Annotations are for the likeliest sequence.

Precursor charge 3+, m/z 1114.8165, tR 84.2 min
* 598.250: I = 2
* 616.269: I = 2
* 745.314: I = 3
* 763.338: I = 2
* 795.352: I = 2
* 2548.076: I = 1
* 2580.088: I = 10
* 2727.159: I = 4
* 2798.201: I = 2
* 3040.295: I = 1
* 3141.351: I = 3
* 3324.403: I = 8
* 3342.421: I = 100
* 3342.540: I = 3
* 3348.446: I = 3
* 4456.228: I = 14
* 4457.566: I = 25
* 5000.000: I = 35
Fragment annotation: y7 (795.352); y21 (2580.088); y22 +F (2727.159); y23 +A (2798.201); y26 +GGQ (3040.295); y27 +T (3141.351); b7 (616.269); b8 +F (763.338); b22 (2548.076); precursor (3342.421)
Putative peptide: SNTGGQAFPQC(cam)VFDHWQVMNQDPFDDSSK
Estimated probability: 0.60
Other contenders: -

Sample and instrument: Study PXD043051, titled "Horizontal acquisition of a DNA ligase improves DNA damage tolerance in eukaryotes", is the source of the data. The sample derives from Adineta vaga. Experimental condition: material: whole animal soluble protein extract. The proteins had been digested by trypsin. The experiment used timsTOF Pro as its mass spectrometer.